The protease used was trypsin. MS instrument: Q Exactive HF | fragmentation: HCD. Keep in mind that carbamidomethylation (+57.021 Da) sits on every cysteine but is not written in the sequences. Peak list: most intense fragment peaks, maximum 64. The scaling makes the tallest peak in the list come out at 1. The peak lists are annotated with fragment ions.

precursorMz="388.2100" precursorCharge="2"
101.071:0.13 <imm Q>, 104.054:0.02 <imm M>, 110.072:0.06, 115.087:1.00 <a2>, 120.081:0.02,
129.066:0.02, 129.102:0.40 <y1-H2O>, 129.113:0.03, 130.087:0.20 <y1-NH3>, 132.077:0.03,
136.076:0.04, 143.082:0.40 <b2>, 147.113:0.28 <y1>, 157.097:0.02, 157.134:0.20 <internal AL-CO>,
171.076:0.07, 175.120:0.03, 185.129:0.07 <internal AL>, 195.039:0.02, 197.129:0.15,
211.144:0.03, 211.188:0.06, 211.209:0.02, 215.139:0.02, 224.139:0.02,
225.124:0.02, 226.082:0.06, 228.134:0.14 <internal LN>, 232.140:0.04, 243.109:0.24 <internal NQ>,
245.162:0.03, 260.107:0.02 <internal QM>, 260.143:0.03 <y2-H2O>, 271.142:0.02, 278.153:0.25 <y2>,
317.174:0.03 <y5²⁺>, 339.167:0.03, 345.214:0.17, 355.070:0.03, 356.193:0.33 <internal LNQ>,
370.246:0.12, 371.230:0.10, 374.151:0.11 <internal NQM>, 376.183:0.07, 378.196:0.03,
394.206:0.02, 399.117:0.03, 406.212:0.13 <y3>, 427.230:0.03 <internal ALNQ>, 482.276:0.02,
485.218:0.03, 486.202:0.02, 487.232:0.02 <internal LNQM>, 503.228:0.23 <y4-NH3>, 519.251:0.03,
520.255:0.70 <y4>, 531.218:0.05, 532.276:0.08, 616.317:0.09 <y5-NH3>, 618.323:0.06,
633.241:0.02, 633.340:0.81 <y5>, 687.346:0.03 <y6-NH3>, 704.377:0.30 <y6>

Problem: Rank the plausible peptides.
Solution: {"AALNQMK": "firm"}

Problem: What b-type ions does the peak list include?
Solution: b2.